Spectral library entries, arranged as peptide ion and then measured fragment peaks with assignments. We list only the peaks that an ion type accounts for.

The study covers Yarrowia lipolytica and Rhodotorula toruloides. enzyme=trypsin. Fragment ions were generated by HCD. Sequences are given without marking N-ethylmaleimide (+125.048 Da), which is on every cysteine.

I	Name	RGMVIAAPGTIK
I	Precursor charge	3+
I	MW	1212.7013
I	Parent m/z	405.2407
ProductMz,Relative,ion
115.086,3,AA-CO internal
129.102,5,y1-H2O
130.086,3,y1-NH3
143.081,2,AA internal
147.112,5,y1
155.081,3,PG internal
157.133,1,IA-CO internal
185.128,2,IA internal
214.130,1,b2
238.118,7,PGT-H2O internal
256.129,15,PGT internal
258.163,36,y5++
260.196,6,y2
279.165,2,b5++
293.682,3,y6++
314.683,2,b6++
317.175,5,a3
327.165,2,APGT internal
343.233,2,y3-H2O
345.170,17,b3
361.244,4,y3
369.213,8,PGTI internal
400.255,3,y4-H2O
416.243,41,a4
418.266,11,y4
427.211,2,b4-NH3
444.238,100,b4
497.308,11,y5-H2O
515.318,87,y5
529.327,17,a5
557.322,52,b5
568.344,3,y6-H2O
586.355,25,y6
600.364,16,a6
628.359,52,b6
639.383,2,y7-H2O
657.392,43,y7
671.401,9,a7
699.395,11,b7
770.476,4,y8
END
How sure: 99%

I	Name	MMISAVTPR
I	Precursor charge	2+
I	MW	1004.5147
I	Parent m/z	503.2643
ProductMz,Relative,ion
173.128,2,IS-CO internal
175.118,4,y1
201.122,6,IS internal
217.135,4,MI-CO internal
235.092,51,a2
245.131,1,MI internal
255.144,3,y2-NH3
263.087,52,b2
272.169,5,y2
356.194,1,y3-NH3
372.223,3,y7++
373.219,9,y3
376.171,7,b3
445.193,1,b4-H2O
463.204,2,b4
472.287,17,y4
534.238,1,b5
543.324,23,y5
612.343,3,y6-H2O
630.356,100,y6
725.435,2,y7-H2O
743.440,96,y7
874.480,20,y8
END
How sure: 99%